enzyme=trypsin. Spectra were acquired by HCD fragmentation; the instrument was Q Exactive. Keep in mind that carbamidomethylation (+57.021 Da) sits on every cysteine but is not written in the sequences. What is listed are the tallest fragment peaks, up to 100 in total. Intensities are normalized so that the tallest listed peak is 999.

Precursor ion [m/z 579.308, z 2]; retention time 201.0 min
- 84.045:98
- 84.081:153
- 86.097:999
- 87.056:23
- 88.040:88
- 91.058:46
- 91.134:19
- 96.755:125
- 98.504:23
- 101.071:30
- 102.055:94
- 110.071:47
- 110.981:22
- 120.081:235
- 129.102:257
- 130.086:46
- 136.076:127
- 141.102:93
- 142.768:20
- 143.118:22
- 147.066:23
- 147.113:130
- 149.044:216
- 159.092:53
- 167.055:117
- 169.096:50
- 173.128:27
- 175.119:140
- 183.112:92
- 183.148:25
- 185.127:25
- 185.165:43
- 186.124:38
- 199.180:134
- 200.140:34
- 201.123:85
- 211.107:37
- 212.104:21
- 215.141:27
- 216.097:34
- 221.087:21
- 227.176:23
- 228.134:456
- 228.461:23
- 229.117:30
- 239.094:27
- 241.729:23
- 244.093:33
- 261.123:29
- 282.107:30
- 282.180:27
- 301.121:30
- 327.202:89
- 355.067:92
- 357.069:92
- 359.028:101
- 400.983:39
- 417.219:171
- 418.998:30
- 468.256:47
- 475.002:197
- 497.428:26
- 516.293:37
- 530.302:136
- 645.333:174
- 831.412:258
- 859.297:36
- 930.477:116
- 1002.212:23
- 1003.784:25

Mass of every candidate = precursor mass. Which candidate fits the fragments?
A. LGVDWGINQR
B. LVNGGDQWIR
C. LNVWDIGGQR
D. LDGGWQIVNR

C. b and y ions matched: 3 for A, 3 for B, 8 for C and 2 for D.

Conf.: 99%
Interpreted peaks:
84.05,immonium Q-NH3
86.10,immonium L/I
87.06,immonium N
88.04,immonium D
101.07,immonium Q
159.09,immonium W
175.12,y1
200.14,a2
201.12,DI-CO internal
211.11,b2-NH3
228.13,b2
229.12,DI internal
327.20,b3
417.22,y4
530.30,y5
645.33,y6
831.41,y7
930.48,y8